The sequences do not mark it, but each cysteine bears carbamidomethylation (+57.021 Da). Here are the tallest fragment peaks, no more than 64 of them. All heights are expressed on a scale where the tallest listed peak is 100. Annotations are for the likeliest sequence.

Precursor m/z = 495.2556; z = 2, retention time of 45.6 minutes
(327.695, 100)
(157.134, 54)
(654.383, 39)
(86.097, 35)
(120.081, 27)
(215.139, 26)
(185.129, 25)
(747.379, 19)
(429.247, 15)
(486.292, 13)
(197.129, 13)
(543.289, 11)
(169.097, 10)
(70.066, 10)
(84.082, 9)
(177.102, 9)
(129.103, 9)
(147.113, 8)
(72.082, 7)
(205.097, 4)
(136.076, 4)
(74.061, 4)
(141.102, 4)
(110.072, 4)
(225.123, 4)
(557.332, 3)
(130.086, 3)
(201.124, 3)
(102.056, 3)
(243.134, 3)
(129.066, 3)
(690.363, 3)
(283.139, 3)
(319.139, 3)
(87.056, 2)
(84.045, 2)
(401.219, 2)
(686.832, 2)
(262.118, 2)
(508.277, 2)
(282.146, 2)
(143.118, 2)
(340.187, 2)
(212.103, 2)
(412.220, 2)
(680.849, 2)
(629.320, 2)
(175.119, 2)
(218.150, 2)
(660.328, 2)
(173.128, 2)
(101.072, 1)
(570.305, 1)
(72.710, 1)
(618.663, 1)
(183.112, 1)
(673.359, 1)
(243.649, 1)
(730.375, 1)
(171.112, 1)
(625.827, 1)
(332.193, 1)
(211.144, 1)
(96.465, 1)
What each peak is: 147.113 is y1 | 218.150 is y2 | 332.193 is y3 | 429.247 is y4 | 543.289 is y5 | 690.363 is y6 | 747.379 is y7 | 243.134 is b2 | 129.103 is y1-H2O | 130.086 is y1-NH3 | 201.124 is y2-NH3 | 412.220 is y4-NH3 | 225.123 is b2-H2O | 282.146 is b3-H2O | 102.056 is a1 | 215.139 is a2 | 283.139 is int(PNA) | 319.139 is int(GFN) | 70.066 is immonium P | 84.045 is immonium E-H2O | 84.082 is immonium K-NH3 | 86.097 is immonium L/I | 87.056 is immonium N | 120.081 is immonium F
Best match: EIGFNPNAK
Estimated probability: 99%
Molecular formula: C44H68N12O14
Calculated mass: 988.4978 Da
Cleavages seen: 7 of 8
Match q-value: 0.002
Precursor neutral mass: 988.497 Da
Order taken from the database: E1-I2

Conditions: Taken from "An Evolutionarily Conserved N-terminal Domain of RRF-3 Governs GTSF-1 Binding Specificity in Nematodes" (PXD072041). Organisms in this study: Caenorhabditis briggsae and Pristionchus pacificus. Proteolysis was carried out with trypsin. Fragmentation was carried out by HCD, with Q Exactive Plus as the instrument.